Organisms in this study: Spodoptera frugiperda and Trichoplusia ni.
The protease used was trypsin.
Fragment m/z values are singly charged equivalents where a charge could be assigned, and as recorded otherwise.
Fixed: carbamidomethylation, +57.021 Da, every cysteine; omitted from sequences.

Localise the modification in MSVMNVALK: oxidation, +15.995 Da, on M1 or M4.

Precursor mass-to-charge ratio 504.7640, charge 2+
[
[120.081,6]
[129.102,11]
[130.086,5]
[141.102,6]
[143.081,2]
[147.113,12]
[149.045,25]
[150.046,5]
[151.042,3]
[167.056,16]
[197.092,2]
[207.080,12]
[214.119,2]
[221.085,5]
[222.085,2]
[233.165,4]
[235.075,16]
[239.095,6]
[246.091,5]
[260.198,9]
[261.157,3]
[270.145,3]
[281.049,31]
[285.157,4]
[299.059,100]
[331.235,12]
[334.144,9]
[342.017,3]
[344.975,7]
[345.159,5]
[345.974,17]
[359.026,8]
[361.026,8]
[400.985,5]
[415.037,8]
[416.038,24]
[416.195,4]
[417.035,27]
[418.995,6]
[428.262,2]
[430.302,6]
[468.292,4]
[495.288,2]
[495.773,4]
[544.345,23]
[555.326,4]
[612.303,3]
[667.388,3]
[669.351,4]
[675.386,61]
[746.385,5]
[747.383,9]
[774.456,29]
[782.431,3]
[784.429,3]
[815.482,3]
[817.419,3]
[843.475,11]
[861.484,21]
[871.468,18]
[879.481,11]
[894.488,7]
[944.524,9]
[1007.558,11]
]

The modified site is M1, giving M[Oxidation]SVMNVALK. When tested against y6 at 675.386, y7 at 774.456 and y8 at 861.484, the placement at M1 holds and the placement at M4 does not.

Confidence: almost certain
Peak assignments: 129.102 -> y1-H2O, 130.086 -> y1-NH3, 147.113 -> y1, 207.080 -> a2, 235.075 -> b2, 260.198 -> y2, 270.145 -> b3-CH4SO, 285.157 -> internal-NVA, 331.235 -> y3, 334.144 -> b3, 345.159 -> internal-VMN, 416.195 -> internal-MNVA, 430.302 -> y4, 544.345 -> y5, 675.386 -> y6, 774.456 -> y7, 843.475 -> y8-H2O, 861.484 -> y8